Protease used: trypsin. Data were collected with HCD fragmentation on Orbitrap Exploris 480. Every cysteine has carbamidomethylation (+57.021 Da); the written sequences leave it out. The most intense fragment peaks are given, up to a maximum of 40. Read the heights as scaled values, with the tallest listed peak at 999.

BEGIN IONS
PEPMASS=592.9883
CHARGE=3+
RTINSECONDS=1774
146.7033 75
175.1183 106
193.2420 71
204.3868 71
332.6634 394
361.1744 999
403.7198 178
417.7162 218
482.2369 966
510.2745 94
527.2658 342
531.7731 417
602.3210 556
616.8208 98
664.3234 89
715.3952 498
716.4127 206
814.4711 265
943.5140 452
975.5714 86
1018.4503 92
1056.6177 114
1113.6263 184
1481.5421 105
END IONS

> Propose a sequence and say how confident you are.
RNNAAHGIEVIGEQLR
Posterior probability: 0.99

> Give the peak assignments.
175.1183 y1, 332.6634 b6++, 361.1744 b7++, 417.7162 b8++, 482.2369 b9++, 527.2658 b5, 531.7731 b10++, 602.3210 y5, 616.8208 b12++, 664.3234 b6, 715.3952 y6, 814.4711 y7, 943.5140 y8, 1113.6263 y10

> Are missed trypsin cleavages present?
The missed-cleavage count is 1, with no cut after R1.